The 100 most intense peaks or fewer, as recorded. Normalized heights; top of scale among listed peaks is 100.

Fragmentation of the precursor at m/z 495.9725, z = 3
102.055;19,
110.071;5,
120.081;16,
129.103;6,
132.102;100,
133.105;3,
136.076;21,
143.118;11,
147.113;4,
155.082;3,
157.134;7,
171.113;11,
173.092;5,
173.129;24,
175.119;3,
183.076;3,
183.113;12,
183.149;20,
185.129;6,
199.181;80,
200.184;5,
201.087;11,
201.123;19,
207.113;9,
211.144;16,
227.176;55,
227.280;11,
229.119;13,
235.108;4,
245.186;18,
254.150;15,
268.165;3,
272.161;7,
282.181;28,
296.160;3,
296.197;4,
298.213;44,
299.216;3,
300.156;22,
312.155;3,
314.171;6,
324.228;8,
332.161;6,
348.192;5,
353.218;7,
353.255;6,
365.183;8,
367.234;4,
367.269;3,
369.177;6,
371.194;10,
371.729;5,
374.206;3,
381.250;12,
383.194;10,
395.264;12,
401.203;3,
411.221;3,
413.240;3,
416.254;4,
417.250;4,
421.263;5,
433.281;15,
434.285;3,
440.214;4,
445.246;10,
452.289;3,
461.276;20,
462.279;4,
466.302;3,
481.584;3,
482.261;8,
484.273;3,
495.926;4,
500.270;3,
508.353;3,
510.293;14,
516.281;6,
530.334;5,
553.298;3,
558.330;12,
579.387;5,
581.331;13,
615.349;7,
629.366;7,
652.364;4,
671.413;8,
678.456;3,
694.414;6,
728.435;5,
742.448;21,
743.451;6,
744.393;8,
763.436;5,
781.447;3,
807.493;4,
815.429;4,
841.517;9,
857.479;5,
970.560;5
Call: LIAYPIAVEALSLI
Confidence: confident, 99%
Mods: none; Calculated monoisotopic mass: 1484.8854 Da; Mass error: +6.9 ppm; Neutral mass: 1484.896 Da
Matched peaks:
132.102 → y1
245.186 → y2
227.176 → b2
298.213 → b3
461.276 → b4
558.330 → b5
671.413 → b6
742.448 → b7
841.517 → b8
970.560 → b9
199.181 → a2
433.281 → a4
530.334 → a5
743.451 → precursor^2+
254.150 → int(ALS-H2O)
272.161 → int(ALS)
282.181 → int(PIA)
296.160 → int(EAL-H2O)
300.156 → int(AVE)
314.171 → int(EAL)
332.161 → int(AYP)
348.192 → int(IAY)
371.194 → int(AVEA)
374.206 → int(YPI)
381.250 → int(PIAV)
401.203 → int(EALS)
413.240 → int(IAVE)
445.246 → int(IAYP)
510.293 → int(PIAVE)
581.331 → int(PIAVEA)
102.055 → immonium E
136.076 → immonium Y
133.105 → y1 13C
200.184 → a2 13C
299.216 → b3 13C
434.285 → a4 13C
462.279 → b4 13C

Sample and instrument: Proteolytic enzyme: trypsin. Which fragmentation method? HCD.